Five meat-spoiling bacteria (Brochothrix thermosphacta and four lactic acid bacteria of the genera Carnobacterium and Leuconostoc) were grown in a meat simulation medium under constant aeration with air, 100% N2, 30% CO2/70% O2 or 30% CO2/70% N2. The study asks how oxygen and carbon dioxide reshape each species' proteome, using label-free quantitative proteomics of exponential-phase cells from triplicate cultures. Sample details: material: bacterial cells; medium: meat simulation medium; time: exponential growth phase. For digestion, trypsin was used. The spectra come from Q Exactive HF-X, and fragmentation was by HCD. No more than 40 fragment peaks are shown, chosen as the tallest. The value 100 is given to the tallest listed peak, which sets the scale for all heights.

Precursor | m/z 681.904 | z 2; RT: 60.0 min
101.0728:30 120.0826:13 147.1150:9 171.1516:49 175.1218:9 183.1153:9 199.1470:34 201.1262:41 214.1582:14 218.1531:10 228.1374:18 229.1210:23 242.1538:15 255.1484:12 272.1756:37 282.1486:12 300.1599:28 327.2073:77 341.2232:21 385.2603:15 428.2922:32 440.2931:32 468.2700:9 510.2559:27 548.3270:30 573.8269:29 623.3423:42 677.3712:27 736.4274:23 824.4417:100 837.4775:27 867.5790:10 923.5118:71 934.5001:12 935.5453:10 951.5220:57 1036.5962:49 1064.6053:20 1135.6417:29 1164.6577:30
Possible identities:
  VVQLVFEYLPR [near certain, 99%]
Elemental formula: C66H103N15O16 | Calculated monoisotopic mass: 1361.7707 Da | Explained intensity: 62% | Bonds covered: 9 of 10 | Protein: Alcohol dehydrogenase (eutG, A0A1D2KHZ6) | Position in protein: 201-211 | Stretches of unproven order: none
Interpreted peaks: 101.0728 is immonium Q | 120.0826 is immonium F | 171.1516 is a2 | 175.1218 is y1 | 199.1470 is b2 | 214.1582 is int QL-28 | 228.1374 is int VQ | 242.1538 is int QL | 255.1484 is y2-17 | 272.1756 is y2 | 327.2073 is b3 | 341.2232 is int VQL | 385.2603 is y3 | 440.2931 is b4 | 548.3270 is y4 | 573.8269 is y9-18^2 | 677.3712 is y5 | 824.4417 is y6 | 923.5118 is y7 | 1036.5962 is y8 | 1164.6577 is y9
Probably mixed in: EVALNTIIFMGR, charge 2, m/z 682.38; its peaks: 229.1210 is b2 | 300.1599 is b3 | 510.2559 is y4 | 623.3423 is y5 | 736.4274 is y6 | 837.4775 is y7 | 951.5220 is y8 | 1064.6053 is y9 | 1135.6417 is y10